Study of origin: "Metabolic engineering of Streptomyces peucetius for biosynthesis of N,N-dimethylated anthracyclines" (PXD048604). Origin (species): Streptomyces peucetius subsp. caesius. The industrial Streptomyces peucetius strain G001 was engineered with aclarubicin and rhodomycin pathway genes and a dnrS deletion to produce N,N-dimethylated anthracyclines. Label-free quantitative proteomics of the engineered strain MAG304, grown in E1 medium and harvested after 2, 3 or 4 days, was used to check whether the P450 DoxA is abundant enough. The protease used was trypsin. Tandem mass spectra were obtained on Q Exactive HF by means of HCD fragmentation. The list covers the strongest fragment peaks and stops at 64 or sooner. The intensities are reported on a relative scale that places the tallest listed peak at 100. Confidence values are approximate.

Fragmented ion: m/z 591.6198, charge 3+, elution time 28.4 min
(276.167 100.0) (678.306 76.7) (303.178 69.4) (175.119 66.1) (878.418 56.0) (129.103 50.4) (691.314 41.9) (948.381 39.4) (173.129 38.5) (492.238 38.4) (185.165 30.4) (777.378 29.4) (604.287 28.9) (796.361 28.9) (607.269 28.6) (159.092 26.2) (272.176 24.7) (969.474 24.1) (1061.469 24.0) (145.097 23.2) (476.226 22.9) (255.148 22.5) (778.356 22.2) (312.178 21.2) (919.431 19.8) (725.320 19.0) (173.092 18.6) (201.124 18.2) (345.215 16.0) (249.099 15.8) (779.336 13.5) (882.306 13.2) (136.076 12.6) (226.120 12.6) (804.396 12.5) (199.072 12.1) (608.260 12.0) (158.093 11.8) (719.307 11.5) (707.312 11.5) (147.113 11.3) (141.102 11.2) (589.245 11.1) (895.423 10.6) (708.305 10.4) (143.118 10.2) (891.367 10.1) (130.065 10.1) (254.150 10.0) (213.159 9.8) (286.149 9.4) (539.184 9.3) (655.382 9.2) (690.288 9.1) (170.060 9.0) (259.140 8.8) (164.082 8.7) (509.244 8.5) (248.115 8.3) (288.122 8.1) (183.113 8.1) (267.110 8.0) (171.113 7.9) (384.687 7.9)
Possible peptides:
#1 QHSGVSEAVTVADTDTR: 99%
Mods: none
Calculated mass: 1771.8337 Da
Explained intensity: 47%
Cleavages seen: 10 of 16
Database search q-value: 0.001
Precursor neutral mass: 1771.838 Da
Termini: one end was not made by the enzyme
Order not shown by the fragments: Q1-V5, S6-E7, T14-D15
Fragment matches: 175.119 y1, 276.167 y2, 492.238 y4, 607.269 y5, 678.306 y6, 777.378 y7, 878.418 y8, 509.244 b5, 725.320 b7, 796.361 b8, 895.423 b9, 158.093 y1-NH3, 259.140 y2-NH3, 248.115 b2-H2O, 249.099 b2-NH3, 707.312 b7-H2O, 708.305 b7-NH3, 778.356 b8-H2O, 779.336 b8-NH3, 143.118 internal AV-CO, 171.113 internal AV, 173.129 internal VT-CO, 183.113 internal VT-H2O, 201.124 internal VT